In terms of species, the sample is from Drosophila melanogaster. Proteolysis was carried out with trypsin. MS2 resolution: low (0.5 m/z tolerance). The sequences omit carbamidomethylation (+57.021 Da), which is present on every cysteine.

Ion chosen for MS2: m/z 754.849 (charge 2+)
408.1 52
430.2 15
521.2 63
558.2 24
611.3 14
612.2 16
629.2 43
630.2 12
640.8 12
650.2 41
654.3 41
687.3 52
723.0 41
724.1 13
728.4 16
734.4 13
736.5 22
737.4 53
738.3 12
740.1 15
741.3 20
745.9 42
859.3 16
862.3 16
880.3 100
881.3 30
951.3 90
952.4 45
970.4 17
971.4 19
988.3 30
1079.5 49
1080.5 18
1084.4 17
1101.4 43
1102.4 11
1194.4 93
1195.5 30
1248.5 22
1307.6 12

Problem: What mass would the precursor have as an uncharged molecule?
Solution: 1507.683 Da, i.e. (m/z − 1.00728) × 2.

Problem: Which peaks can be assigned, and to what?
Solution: 408.1 y3 +M[Oxidation]NK | 521.2 y4 +I | 650.2 y5 +E | 880.3 y7 +ET | 951.3 y8 +A | 1079.5 y9 +Q | 1194.4 y10 +D | 1307.6 y11 +I | 654.3 y11++ | 430.2 b4 | 558.2 b5 +Q | 629.2 b6 +A | 859.3 b8 +ET | 988.3 b9 +E | 1101.4 b10 +I | 1248.5 b11 +M[Oxidation] | 862.3 y7-H2O | 611.3 b6-H2O | 612.2 b6-NH3 | 741.3 b7-NH3 | 970.4 b9-H2O | 971.4 b9-NH3 | 1084.4 b10-NH3 | 745.9 prec-H2O++ | 630.2 b6 M+1 | 881.3 y7 M+1 | 952.4 y8 M+1 | 1080.5 y9 M+1 | 1102.4 b10 M+1 | 1195.5 y10 M+1

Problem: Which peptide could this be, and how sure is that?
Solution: SNIDQAETEIM[Oxidation]NK
Posterior probability: 99%

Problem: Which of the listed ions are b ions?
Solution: b4, b5, b6, b8, b9, b10 and b11.

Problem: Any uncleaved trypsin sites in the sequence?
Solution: Missed sites: 0.

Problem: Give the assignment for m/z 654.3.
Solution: That peak, m/z 654.3, is y11++: the last 11 residues (IDQAETEIMNK), charge 2+.

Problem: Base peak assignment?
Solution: What appears at m/z 880.3 is y7, namely the last 7 residues (ETEIMNK), charge 1+.